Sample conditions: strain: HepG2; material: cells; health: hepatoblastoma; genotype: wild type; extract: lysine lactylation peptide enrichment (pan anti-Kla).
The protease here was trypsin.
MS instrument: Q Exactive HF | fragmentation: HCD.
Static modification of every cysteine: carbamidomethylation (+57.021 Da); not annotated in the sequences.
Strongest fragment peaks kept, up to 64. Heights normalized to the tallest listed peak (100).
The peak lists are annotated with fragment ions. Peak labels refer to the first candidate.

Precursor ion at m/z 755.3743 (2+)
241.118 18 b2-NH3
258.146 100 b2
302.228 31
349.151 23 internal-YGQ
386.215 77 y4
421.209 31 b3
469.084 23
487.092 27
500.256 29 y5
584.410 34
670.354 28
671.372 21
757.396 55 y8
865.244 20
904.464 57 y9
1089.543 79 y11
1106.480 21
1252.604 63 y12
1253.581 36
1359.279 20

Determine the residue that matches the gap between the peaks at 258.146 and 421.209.
Delta = 163.063; match: tyrosine (Y) (residue mass 163.063).

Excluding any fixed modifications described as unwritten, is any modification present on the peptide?
Yes, namely lactylation on K2.

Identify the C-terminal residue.
The residue is arginine (R).

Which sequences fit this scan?
1. GK[Lactyl]YGQFSGLNPGGR 0.90